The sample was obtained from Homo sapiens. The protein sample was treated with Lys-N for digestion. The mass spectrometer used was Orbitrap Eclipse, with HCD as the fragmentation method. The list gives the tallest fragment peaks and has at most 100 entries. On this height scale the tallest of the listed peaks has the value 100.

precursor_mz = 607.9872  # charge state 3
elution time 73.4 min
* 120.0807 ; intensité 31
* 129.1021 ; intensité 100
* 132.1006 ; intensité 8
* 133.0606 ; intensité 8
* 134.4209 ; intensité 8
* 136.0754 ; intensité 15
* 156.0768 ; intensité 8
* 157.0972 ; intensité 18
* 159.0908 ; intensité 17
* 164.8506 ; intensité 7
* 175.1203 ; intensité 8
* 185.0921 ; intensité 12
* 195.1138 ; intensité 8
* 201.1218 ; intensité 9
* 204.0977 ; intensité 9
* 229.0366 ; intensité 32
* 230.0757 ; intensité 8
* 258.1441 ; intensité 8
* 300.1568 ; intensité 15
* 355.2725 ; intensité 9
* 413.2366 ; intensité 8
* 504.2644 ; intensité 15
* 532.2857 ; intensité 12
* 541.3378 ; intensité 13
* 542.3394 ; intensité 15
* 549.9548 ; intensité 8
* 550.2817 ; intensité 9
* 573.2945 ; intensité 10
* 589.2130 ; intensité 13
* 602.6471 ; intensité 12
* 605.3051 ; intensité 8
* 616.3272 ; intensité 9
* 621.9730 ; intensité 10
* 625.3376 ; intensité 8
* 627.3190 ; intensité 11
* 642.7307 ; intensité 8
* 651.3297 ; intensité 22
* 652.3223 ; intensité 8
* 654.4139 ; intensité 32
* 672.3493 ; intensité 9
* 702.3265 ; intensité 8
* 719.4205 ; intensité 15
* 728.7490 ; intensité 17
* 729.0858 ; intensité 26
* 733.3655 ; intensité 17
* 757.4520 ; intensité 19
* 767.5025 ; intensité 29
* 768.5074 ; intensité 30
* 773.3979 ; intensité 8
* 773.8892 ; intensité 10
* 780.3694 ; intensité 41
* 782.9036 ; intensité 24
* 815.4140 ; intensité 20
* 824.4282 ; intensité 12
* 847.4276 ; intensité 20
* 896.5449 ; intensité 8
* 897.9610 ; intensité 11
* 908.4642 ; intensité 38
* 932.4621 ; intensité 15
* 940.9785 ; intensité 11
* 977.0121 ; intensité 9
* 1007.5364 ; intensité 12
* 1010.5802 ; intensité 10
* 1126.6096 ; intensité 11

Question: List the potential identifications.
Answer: KEVTDEIVKEFMTPR
Match probability: 0.99
Could also be: none in contention

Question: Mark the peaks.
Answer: 120.08 = immonium F | 175.12 = y1 | 258.14 = b2 | 504.26 = y4 | 573.29 = b5 | 616.33 = y10-H2O(2+) | 625.34 = y10(2+) | 651.33 = y5 | 702.33 = b6 | 733.37 = y12(2+) | 773.89 = y13-H2O(2+) | 780.37 = y6 | 782.90 = y13(2+) | 815.41 = b7 | 824.43 = b14(2+) | 847.43 = y14(2+) | 908.46 = y7 | 1007.54 = y8

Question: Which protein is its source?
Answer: Tryptophan--tRNA ligase, cytoplasmic (WARS1, P23381), residues 450 to 464.

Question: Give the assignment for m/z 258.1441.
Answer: m/z 258.1441 is b2: the first 2 residues (KE), charge 1+.

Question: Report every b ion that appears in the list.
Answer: b2, b5, b6, b7 and b14.